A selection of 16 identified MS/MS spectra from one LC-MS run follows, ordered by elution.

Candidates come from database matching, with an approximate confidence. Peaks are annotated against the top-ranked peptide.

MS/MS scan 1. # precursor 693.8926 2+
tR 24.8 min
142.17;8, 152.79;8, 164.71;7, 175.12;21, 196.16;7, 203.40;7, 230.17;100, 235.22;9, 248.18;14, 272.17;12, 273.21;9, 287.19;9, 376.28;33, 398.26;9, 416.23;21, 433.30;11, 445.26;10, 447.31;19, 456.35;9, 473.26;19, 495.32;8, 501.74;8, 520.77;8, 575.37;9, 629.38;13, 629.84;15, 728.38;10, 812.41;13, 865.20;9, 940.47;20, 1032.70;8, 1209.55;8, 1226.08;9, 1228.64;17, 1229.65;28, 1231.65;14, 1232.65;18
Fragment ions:
376.28: y1
447.31: y2
575.37: y3
287.19: b1
416.23: b2
473.26: b3
812.41: b6
940.47: b7
445.26: a3
230.17: intact tag
Sequence: [TMT6plex]-GEGPQNQAK[TMT6plex]
ID confidence: 99%
Source protein: Ribosome-binding protein 1 (Rrbp1, Q99PL5)
Species: Mus musculus
Order not fixed by the main ion series: P4-N6

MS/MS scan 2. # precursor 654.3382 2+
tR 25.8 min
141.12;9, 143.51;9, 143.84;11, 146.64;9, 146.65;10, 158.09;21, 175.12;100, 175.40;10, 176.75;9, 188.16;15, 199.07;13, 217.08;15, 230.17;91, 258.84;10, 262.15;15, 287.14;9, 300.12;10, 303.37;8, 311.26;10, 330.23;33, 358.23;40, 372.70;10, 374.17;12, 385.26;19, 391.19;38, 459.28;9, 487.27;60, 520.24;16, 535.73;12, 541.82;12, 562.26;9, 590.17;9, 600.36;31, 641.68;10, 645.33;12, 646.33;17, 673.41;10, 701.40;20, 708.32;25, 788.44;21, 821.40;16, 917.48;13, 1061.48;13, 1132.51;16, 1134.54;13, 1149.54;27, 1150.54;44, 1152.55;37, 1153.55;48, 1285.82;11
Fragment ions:
175.12: y1
391.19: y3
520.24: y4
708.32: y6
821.40: y7
358.23: b1
487.27: b2
600.36: b3
701.40: b4
788.44: b5
917.48: b6
158.09: y1-NH3
287.14: y2-NH3
374.17: y3-NH3
330.23: a1
459.28: a2
673.41: a4
645.33: prec-H2O++
199.07: int. SE-H2O
217.08: int. SE
230.17: intact tag
Sequence: [TMT6plex]-QELTSESER
ID confidence: 99%
Source protein: Adenylate kinase isoenzyme 5 (Ak5, Q920P5)
Species: Mus musculus
Order not fixed by the main ion series: S7-E8

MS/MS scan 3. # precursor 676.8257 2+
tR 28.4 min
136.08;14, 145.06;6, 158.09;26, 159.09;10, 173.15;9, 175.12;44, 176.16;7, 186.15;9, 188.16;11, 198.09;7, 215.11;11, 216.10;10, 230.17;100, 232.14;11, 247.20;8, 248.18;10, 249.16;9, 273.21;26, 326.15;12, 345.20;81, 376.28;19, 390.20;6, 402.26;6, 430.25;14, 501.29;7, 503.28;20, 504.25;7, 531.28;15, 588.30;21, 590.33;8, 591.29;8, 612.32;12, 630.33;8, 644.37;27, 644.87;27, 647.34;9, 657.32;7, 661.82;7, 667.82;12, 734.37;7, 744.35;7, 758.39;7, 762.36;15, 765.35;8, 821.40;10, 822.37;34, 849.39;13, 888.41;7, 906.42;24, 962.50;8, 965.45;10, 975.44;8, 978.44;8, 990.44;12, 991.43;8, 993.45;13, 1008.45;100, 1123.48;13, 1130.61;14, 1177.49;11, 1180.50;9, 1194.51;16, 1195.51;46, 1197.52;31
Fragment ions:
175.12: y1
232.14: y2
504.25: y5
591.29: y6
765.35: y8
822.37: y9
1008.45: y10
345.20: b1
531.28: b2
588.30: b3
762.36: b5
849.39: b6
906.42: b7
993.45: b8
158.09: y1-NH3
215.11: y2-NH3
990.44: y10-H2O
991.43: y10-NH3
657.32: b4-H2O
744.35: b5-H2O
888.41: b7-H2O
975.44: b8-H2O
503.28: a2
734.37: a5
821.40: a6
965.45: a8
667.82: prec-H2O++
145.06: int. GS
198.09: int. SQ-H2O
216.10: int. SQ
159.09: Imm-W
230.17: intact tag
Sequence: [TMT6plex]-DWGSSSGSQGR
ID confidence: 99%
Source protein: Disks large homolog 4 (Dlg4, Q62108)
Species: Mus musculus
Order not fixed by the main ion series: none

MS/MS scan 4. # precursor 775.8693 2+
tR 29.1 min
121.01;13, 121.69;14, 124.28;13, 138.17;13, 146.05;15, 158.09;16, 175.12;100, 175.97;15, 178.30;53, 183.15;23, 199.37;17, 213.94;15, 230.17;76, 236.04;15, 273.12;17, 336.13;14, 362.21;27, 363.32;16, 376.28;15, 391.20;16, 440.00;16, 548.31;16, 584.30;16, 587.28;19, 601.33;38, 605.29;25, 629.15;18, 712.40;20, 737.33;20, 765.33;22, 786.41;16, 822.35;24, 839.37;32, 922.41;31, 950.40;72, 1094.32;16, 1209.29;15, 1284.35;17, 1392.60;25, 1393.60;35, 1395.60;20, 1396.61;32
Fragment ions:
175.12: y1
391.20: y3
601.33: y5
786.41: y7
605.29: b3
765.33: b4
822.35: b5
950.40: b6
158.09: y1-NH3
273.12: y2-NH3
584.30: y5-NH3
587.28: b3-H2O
362.21: a1
737.33: a4
922.41: a6
230.17: intact tag
Sequence: [TMT6plex]-C[Carbamidomethyl]NTC[Carbamidomethyl]GQPITDR
ID confidence: 99%
Source protein: Zyxin (Zyx, Q62523)
Species: Mus musculus
Order not fixed by the main ion series: C1-T3, P7-I8, T9-D10

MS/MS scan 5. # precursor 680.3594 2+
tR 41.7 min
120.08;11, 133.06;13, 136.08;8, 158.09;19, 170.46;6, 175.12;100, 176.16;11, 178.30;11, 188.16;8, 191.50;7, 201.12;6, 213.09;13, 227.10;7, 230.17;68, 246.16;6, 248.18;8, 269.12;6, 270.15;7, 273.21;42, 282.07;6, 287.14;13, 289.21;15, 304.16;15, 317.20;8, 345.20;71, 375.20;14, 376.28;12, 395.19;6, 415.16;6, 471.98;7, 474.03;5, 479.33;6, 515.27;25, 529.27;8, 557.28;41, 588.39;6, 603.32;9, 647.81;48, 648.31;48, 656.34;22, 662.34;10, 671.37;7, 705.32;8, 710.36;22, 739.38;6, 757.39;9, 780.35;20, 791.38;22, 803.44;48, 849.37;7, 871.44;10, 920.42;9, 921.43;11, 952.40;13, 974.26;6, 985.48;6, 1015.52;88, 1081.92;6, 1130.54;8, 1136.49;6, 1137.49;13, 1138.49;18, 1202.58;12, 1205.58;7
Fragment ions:
175.12: y1
603.32: y5
803.44: y7
1015.52: y9
345.20: b1
557.28: b3
656.34: b4
757.39: b5
871.44: b6
985.48: b7
158.09: y1-NH3
739.38: b5-H2O
317.20: a1
230.17: intact tag
Sequence: [TMT6plex]-DPDVTNNSIR
ID confidence: 99%
Source protein: Cadherin-20 (Cdh20, Q9Z0M3)
Species: Mus musculus
Order not fixed by the main ion series: P2-D3, S8-I9

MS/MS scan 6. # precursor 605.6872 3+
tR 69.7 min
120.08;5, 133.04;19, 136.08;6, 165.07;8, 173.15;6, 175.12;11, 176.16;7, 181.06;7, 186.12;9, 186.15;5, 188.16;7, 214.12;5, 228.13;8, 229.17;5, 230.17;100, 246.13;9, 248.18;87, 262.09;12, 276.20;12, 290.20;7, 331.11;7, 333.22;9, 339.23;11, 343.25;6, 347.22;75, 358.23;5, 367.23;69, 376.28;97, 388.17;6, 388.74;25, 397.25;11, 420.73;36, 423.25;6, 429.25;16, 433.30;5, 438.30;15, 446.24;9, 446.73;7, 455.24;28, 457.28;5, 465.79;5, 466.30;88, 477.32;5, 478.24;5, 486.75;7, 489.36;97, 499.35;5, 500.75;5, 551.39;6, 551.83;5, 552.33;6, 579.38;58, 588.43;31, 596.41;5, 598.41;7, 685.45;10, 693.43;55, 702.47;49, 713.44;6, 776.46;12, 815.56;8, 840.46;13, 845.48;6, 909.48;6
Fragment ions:
376.28: y1
489.36: y2
588.43: y3
702.47: y4
815.56: y5
367.23: b1
466.30: b2
579.38: b3
290.20: b3++
693.43: b4
347.22: b4++
840.46: b5
420.73: b5++
500.75: b6++
685.45: y4-NH3
776.46: b5-CH4SO
339.23: a1
438.30: a2
551.39: a3
186.12: int. NV-CO
214.12: int. NV
228.13: int. IN
262.09: int. NM[Oxidation]
388.17: int. C[Carbamidomethyl]LN
133.04: Imm-C(cam)
230.17: intact tag
Sequence: [TMT6plex]-HVINM[Oxidation]C[Carbamidomethyl]LNVIK[TMT6plex]
ID confidence: 99%
Source protein: COP9 signalosome complex subunit 1 (Gps1, Q99LD4)
Species: Mus musculus
Order not fixed by the main ion series: none

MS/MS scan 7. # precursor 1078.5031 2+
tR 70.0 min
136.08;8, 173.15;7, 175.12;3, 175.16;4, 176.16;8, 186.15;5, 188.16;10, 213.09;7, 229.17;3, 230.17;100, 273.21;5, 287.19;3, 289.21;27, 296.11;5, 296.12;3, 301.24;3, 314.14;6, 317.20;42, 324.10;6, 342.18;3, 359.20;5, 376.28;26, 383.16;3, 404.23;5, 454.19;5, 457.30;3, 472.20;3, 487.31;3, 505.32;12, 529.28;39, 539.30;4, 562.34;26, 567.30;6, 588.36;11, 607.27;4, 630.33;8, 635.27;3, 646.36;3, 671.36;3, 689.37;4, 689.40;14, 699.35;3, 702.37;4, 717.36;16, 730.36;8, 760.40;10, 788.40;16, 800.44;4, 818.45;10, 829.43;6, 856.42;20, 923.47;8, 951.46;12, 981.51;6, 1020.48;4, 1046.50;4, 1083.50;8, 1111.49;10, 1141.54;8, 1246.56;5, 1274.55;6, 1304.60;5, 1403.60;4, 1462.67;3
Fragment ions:
376.28: y1
505.32: y2
317.20: b1
529.28: b3
630.33: b4
717.36: b5
788.40: b6
951.46: b7
1111.49: b8
1274.55: b9
1403.60: b10
487.31: y2-H2O
588.36: y3-CH4SO
689.40: y4-CH4SO
818.45: y5-CH4SO
981.51: y6-CH4SO
1141.54: y7-CH4SO
1304.60: y8-CH4SO
1462.67: y10-CH4SO
699.35: b5-H2O
289.21: a1
689.37: a5
760.40: a6
923.47: a7
1083.50: a8
1246.56: a9
1046.50: prec-CH4SO++
296.12: int. PDT-H2O
314.14: int. PDT
472.20: int. PDTSA
635.27: int. PDTSAY
136.08: Imm-Y
230.17: intact tag
Sequence: [TMT6plex]-SPDTSAYC[Carbamidomethyl]YETM[Oxidation]EK[TMT6plex]
ID confidence: 99%
Source protein: Microtubule-associated protein 1B (Map1b, P14873)
Species: Mus musculus
Order not fixed by the main ion series: P2-D3, T11-M12

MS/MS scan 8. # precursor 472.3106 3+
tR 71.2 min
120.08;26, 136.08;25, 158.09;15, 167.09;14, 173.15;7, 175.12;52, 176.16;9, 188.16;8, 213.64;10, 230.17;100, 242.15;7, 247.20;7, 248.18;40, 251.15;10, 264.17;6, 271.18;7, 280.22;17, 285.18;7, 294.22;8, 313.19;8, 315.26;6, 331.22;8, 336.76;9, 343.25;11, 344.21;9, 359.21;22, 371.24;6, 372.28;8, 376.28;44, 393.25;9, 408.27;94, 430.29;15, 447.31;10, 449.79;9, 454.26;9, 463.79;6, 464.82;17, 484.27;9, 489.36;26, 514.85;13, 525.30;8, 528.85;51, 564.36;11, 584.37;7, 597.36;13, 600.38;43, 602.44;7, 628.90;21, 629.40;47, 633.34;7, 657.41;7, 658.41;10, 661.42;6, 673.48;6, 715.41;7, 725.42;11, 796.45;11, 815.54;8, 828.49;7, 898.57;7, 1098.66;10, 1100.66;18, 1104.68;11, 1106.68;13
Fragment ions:
175.12: y1
600.38: y5
715.41: y6
828.49: y7
294.22: b1++
815.54: b3
408.27: b3++
464.82: b4++
528.85: b5++
564.36: b6++
158.09: y1-NH3
271.18: y2-NH3
313.19: int. IQA
230.17: intact tag
Sequence: [TMT6plex]-K[TMT6plex]LDIQALR
ID confidence: 90%
Order not fixed by the main ion series: none

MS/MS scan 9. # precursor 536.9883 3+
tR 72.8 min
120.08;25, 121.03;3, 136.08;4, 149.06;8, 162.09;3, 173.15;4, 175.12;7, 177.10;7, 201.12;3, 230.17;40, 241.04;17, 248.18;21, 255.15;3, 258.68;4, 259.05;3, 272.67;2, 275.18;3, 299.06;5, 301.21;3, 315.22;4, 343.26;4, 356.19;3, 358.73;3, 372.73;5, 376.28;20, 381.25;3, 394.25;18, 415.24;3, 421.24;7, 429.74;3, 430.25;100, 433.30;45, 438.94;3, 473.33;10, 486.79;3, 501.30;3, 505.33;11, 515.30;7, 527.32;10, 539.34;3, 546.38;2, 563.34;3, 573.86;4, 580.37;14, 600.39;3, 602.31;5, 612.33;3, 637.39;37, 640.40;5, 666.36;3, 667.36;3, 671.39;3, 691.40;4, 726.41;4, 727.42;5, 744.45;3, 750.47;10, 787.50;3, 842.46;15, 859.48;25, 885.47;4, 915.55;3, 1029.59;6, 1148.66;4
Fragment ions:
376.28: y1
433.30: y2
580.37: y3
637.39: y4
750.47: y5
272.67: b3++
744.45: b5
372.73: b5++
859.48: b6
430.25: b6++
486.79: b7++
1029.59: b8
515.30: b8++
563.34: y3-NH3
527.32: b3-NH3
640.40: b4-NH3
727.42: b5-NH3
842.46: b6-NH3
421.24: b6-H2O++
201.12: int. SL
120.08: Imm-F
230.17: intact tag
Sequence: [TMT6plex]-RASLSDIGFGK[TMT6plex]
ID confidence: 99%
Source protein: Cyclin-dependent kinase 18 (Cdk18, Q04899)
Species: Mus musculus
Order not fixed by the main ion series: R1-S3, L4-S5

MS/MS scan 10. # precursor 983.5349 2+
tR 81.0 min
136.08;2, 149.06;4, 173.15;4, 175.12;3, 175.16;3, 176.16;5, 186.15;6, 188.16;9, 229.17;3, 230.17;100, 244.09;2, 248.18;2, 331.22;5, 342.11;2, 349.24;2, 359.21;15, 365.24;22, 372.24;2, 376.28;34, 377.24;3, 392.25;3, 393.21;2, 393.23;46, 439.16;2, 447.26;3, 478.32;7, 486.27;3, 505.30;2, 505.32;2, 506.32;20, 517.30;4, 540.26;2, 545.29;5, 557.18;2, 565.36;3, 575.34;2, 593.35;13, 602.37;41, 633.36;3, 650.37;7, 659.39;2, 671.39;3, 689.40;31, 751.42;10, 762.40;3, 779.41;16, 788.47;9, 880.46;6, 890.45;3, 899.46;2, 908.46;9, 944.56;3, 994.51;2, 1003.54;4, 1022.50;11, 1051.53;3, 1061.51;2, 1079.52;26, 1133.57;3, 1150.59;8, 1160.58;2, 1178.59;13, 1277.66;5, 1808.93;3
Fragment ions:
376.28: y1
505.32: y2
602.37: y3
689.40: y4
788.47: y5
944.56: y7
393.23: b1
506.32: b2
593.35: b3
650.37: b4
779.41: b5
908.46: b6
1022.50: b7
1079.52: b8
1178.59: b9
1277.66: b10
671.39: y4-H2O
575.34: b3-H2O
890.45: b6-H2O
1061.51: b8-H2O
1160.58: b9-H2O
365.24: a1
478.32: a2
565.36: a3
751.42: a5
880.46: a6
994.51: a7
1051.53: a8
1150.59: a9
244.09: int. EN
136.08: Imm-Y
230.17: intact tag
Sequence: [TMT6plex]-YLSGEENGVVSPEK[TMT6plex]
ID confidence: 99%
Order not fixed by the main ion series: none

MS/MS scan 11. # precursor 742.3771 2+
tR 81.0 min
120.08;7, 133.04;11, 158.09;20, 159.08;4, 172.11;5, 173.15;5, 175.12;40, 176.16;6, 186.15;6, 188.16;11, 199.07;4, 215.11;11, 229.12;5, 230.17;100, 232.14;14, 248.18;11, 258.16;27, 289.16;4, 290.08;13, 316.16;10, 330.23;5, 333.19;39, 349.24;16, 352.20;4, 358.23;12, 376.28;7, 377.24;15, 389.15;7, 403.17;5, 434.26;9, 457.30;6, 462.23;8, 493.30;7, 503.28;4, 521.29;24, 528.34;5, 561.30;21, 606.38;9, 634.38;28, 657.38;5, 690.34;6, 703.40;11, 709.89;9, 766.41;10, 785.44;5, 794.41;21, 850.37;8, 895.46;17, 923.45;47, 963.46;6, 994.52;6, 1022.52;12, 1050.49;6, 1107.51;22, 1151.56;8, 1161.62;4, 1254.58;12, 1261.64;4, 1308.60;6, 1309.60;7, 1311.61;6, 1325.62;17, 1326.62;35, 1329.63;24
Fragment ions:
175.12: y1
232.14: y2
333.19: y3
462.23: y4
561.30: y5
690.34: y6
850.37: y7
963.46: y8
1050.49: y9
1107.51: y10
377.24: b1
434.26: b2
521.29: b3
634.38: b4
794.41: b5
923.45: b6
1022.52: b7
1151.56: b8
158.09: y1-NH3
215.11: y2-NH3
316.16: y3-NH3
503.28: b3-H2O
349.24: a1
493.30: a3
606.38: a4
766.41: a5
895.46: a6
994.52: a7
159.08: int. TG
229.12: int. EV
290.08: int. C[Carbamidomethyl]E
389.15: int. C[Carbamidomethyl]EV
403.17: int. LC[Carbamidomethyl]E
120.08: Imm-F
133.04: Imm-C(cam)
230.17: intact tag
Sequence: [TMT6plex]-FGSLC[Carbamidomethyl]EVETGR
ID confidence: 99%
Source protein: Agrin (Agrn, A2ASQ1)
Species: Mus musculus
Order not fixed by the main ion series: none

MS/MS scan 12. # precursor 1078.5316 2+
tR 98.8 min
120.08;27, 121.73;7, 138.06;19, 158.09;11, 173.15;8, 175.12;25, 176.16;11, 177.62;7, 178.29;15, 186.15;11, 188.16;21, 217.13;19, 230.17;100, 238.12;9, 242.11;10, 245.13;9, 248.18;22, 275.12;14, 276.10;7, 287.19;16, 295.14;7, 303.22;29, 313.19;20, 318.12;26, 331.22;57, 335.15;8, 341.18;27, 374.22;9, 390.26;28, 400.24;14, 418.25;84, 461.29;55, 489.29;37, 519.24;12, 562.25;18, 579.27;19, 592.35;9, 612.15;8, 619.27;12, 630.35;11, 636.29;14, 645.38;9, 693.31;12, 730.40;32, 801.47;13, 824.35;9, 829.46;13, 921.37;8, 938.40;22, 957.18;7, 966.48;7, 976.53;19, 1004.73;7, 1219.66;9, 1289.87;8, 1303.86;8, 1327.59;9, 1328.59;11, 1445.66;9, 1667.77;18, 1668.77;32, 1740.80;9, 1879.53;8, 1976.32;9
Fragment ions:
175.12: y1
335.15: y2
579.27: y4
636.29: y5
693.31: y6
824.35: y7
938.40: y8
1327.59: y11
1667.77: y15
331.22: b1
418.25: b2
489.29: b3
730.40: b6
829.46: b7
976.53: b8
158.09: y1-NH3
318.12: y2-NH3
562.25: y4-NH3
619.27: y5-NH3
921.37: y8-NH3
400.24: b2-H2O
303.22: a1
390.26: a2
461.29: a3
801.47: a7
217.13: int. PF-CO
242.11: int. PSG
245.13: int. PF
341.18: int. PSGV
120.08: Imm-F
230.17: intact tag
1328.59: y11 M+1
1668.77: y15 M+1
Sequence: [TMT6plex]-TSAPSGVFLENMGGPFC[Carbamidomethyl]R
ID confidence: 99%
Source protein: Contactin-associated protein 1 (Cntnap1, O54991)
Species: Mus musculus
Order not fixed by the main ion series: P4-G6, L9-E10, P15-F16

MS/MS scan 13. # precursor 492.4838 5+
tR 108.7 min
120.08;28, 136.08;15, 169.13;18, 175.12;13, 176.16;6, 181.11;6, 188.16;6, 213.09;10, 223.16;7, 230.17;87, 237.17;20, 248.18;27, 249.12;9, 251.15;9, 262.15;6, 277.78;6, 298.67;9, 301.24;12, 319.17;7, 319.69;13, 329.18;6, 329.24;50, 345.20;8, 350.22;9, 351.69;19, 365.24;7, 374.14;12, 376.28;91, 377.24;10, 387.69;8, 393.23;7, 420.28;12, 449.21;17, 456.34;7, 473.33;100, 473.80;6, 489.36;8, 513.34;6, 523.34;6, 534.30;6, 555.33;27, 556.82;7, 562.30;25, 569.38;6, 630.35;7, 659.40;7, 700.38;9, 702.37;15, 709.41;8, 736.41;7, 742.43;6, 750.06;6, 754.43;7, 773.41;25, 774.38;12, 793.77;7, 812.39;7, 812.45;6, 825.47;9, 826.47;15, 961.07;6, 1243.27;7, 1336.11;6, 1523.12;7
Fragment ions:
376.28: y1
473.33: y2
237.17: y2++
329.24: b1
555.33: b3
702.37: b4
773.41: b5
709.41: b5-CH4SO
301.24: a1
350.22: int. VHL
374.14: int. PEM[Oxidation]
449.21: int. PDVH
562.30: int. PDVHL
230.17: intact tag
Sequence: [TMT6plex]-VPEM[Oxidation]AVPDVHLPDVQLPK[TMT6plex]
ID confidence: 90%
Source protein: Periaxin (Prx, O55103)
Species: Mus musculus
Order not fixed by the main ion series: P2-E3, V6-L16

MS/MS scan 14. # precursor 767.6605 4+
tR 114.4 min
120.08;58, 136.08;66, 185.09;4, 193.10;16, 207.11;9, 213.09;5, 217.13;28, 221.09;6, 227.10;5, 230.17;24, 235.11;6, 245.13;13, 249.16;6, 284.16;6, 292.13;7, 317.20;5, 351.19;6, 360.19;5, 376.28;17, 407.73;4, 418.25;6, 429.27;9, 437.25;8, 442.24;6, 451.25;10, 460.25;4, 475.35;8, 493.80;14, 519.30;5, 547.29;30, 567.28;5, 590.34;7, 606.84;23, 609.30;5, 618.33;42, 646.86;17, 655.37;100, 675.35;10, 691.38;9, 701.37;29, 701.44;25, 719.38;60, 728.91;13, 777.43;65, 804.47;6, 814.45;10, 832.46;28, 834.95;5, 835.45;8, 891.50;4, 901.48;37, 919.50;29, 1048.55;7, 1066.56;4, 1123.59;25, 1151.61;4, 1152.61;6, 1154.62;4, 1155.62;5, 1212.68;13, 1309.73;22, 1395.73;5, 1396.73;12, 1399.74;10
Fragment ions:
376.28: y1
475.35: y2
701.44: y4
429.27: y5++
493.80: y6++
1212.68: y8
606.84: y8++
1309.73: y9
655.37: y9++
437.25: y9+++
728.91: y10++
777.43: y11++
834.95: y12++
891.50: y13++
317.20: b1
418.25: b2
547.29: b3
618.33: b4
719.38: b5
832.46: b6
919.50: b7
1066.56: b8
1123.59: b9
1399.74: b11
646.86: y9-NH3++
701.37: b5-H2O
814.45: b6-H2O
901.48: b7-H2O
1048.55: b8-H2O
519.30: a3
590.34: a4
691.38: a5
804.47: a6
185.09: int. DP-CO
193.10: int. GY-CO
207.11: int. SF-CO
213.09: int. DP
217.13: int. PF-CO
221.09: int. GY
227.10: int. PE
235.11: int. SF
245.13: int. PF
292.13: int. SFG
609.30: int. PPEER
120.08: Imm-F
136.08: Imm-Y
230.17: intact tag
835.45: y12++ M+1
Sequence: [TMT6plex]-STEATLSFGYLDPFPPEERPEVK[TMT6plex]
ID confidence: 99%
Source protein: Contactin-1 (Cntn1, P12960)
Species: Mus musculus
Order not fixed by the main ion series: P16-E17, P20-E21

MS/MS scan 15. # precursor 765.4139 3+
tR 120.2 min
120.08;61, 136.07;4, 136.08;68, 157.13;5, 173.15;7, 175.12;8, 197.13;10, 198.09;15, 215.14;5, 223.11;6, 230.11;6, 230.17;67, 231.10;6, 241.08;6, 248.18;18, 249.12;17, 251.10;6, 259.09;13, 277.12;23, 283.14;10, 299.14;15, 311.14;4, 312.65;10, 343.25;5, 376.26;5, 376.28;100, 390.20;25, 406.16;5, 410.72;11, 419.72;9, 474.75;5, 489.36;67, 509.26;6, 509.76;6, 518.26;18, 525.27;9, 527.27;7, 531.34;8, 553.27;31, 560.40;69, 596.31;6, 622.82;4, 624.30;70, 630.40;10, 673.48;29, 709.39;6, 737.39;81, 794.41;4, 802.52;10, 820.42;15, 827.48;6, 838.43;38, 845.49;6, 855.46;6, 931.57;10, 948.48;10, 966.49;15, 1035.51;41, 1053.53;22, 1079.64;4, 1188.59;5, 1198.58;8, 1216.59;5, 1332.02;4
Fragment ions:
376.28: y1
489.36: y2
560.40: y3
673.48: y4
802.52: y5
931.57: y6
390.20: b1
553.27: b2
624.30: b3
737.39: b4
838.43: b5
966.49: b6
1053.53: b7
1216.59: b8
820.42: b5-H2O
948.48: b6-H2O
1035.51: b7-H2O
1198.58: b8-H2O
525.27: a2
596.31: a3
709.39: a4
1188.59: a8
197.13: int. LT-H2O
215.14: int. LT
223.11: int. SY-CO
230.11: int. TQ
231.10: int. EE-CO
241.08: int. EE-H2O
249.12: int. FE-CO
251.10: int. SY
259.09: int. EE
277.12: int. FE
283.14: int. YF-CO
311.14: int. YF
406.16: int. FEE
120.08: Imm-F
136.08: Imm-Y
230.17: intact tag
Sequence: [TMT6plex]-C[Carbamidomethyl]YALTQSYFEEIALK[TMT6plex]
ID confidence: 99%
Source protein: Vacuolar protein sorting-associated protein 18 homolog (Vps18, Q8R307)
Species: Mus musculus
Order not fixed by the main ion series: none

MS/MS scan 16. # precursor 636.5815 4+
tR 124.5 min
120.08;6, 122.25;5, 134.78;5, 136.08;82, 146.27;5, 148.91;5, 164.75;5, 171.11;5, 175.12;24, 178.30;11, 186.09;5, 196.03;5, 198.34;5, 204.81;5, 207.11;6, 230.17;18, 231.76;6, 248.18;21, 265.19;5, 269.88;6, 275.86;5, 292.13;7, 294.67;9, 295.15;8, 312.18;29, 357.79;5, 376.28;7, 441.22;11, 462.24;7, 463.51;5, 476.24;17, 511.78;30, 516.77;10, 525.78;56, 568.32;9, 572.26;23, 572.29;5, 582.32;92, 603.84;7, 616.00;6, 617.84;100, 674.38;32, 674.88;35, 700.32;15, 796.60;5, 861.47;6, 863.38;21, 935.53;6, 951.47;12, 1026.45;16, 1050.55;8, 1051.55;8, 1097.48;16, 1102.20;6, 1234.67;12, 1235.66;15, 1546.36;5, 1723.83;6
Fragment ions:
175.12: y1
312.18: y2
441.22: y3
572.26: y4
700.32: y5
863.38: y6
1026.45: y7
1097.48: y8
294.67: b3++
951.47: b6
476.24: b6++
1050.55: b7
525.78: b7++
582.32: b8++
1234.67: b9
617.84: b9++
674.38: b10++
295.15: y2-NH3
516.77: b7-H2O++
171.11: int. VA
292.13: int. YQ
120.08: Imm-F
136.08: Imm-Y
230.17: intact tag
674.88: b10++ M+1
1051.55: b7 M+1
1235.66: b9 M+1
Sequence: [TMT6plex]-RSDFESVLALVAYYQMEHR
ID confidence: 99%
Source protein: NCK-interacting protein with SH3 domain (Nckipsd, Q9ESJ4)
Species: Mus musculus
Order not fixed by the main ion series: R1-D3, F4-S6

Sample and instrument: This one is from Mus musculus. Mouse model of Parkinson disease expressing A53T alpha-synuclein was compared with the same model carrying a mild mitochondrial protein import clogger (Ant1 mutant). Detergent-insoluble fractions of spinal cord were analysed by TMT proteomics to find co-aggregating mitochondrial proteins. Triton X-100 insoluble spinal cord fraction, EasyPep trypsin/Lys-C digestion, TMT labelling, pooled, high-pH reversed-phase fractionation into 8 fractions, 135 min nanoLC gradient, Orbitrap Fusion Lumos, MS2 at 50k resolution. Sample details: material: spinal cord, Triton X-100 insoluble fraction; extract: 0.5% Triton X-100 insoluble fraction. Protein digestion was performed with trypsin. The peptides were measured on Orbitrap Fusion Lumos.